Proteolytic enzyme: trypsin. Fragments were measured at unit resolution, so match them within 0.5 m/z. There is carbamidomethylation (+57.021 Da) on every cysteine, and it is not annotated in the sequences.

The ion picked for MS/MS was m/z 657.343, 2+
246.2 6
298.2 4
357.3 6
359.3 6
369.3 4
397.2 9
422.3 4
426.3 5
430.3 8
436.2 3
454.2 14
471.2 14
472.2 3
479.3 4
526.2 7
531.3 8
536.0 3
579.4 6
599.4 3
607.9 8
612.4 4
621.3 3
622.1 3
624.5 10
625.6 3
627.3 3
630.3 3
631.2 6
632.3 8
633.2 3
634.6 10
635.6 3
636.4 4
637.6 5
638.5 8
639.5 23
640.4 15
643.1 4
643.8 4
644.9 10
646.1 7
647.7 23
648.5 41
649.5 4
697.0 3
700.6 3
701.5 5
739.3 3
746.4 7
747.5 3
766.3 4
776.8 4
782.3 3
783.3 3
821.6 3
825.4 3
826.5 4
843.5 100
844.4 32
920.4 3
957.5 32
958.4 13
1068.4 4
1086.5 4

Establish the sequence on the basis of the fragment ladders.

The precursor sits at m/z 657.343 with charge 2+, so the neutral mass is 1312.671 Da.

The y ladder begins at 19.018 (water plus a proton) and is read from the C-terminus:
y2 246.2: +227.2 = a gap (could be A + R, or K/Q + V, or L/I + N, in either order)
y3 359.3: +113.1 = L/I
y4 430.3: +71.0 = A
y5 531.3: +101.0 = T
y6 632.3: +101.0 = T
y7 746.4: +114.1 = N
y8 843.5: +97.1 = P
y9 957.5: +114.0 = N
y10 1086.5: +129.0 = E
Gap from the last y ion to MH+: 227.2 = a gap (could be A + R, or K/Q + V, or L/I + N, in either order)

b series, N-terminal end first, starting from the mass of a proton (1.007):
b(n) 357.3: +356.3 = an open gap
b(n) 471.2: +113.9 = N

Together the steps give [227.2 Da]ENPNTTAL[227.2 Da], with each open stretch written as its mass. Any L could be I.

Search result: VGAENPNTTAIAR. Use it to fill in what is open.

VGA weighs 227.127, for the gap of 227.2.
AR weighs 227.138, for the gap of 227.2.
The peptide's calculated mass is 1312.674 Da.

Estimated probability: 99%
Assigned peaks: 843.5 y8, 648.5 precursor-18^2, 957.5 y9, 844.4 y8 iso1, 471.2 b5, 454.2 b5-17, 958.4 y9 iso1, 607.9 y12^2, 632.3 y6, 531.3 y5, 430.3 y4, 746.4 y7, 359.3 y3, 357.3 b4, 246.2 y2, 1086.5 y10, 766.3 b8-17, 826.5 y8-17, 633.2 y6 iso1, 825.4 y8-18, 472.2 b5 iso1, 747.5 y7 iso1